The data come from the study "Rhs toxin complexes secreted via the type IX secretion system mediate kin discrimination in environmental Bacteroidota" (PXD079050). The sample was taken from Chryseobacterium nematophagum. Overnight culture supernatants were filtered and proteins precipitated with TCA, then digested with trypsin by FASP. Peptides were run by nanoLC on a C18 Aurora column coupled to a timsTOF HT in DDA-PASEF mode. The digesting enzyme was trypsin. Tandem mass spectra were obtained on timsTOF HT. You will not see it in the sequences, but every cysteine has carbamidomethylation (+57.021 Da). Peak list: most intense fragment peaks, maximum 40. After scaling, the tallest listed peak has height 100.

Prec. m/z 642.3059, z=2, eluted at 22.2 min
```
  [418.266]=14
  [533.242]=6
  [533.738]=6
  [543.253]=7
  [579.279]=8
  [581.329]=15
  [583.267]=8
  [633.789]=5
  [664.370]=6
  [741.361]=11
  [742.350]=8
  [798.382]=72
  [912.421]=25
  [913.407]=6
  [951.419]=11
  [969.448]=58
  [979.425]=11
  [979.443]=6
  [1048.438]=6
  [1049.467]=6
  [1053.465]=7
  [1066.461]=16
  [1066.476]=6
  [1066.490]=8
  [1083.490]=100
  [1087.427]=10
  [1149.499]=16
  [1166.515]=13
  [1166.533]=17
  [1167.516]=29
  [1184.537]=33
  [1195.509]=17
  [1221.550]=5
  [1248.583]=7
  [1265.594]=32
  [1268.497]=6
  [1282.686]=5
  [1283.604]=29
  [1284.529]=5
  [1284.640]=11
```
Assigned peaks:
- 418.266: y4
- 581.329: y5
- 741.361: y6
- 798.382: y7
- 912.421: y8
- 969.448: y9
- 1083.490: y10
- 1184.537: y11
- 543.253: b6
- 1066.461: b10
- 533.242: y10-H2O++
- 533.738: y10-NH3++
- 1166.533: y11-H2O
- 1167.516: y11-NH3
- 633.789: prec-NH3++
- 1283.604: prec
Likeliest peptide: VTNGNGCYSIAK
Conf.: 0.99
Modifications: only the fixed ones
Chemical formula: C53H86N16O19S
Precursor error: -0.3 ppm
Explained intensity: 66%
Bond coverage: 9 of 11
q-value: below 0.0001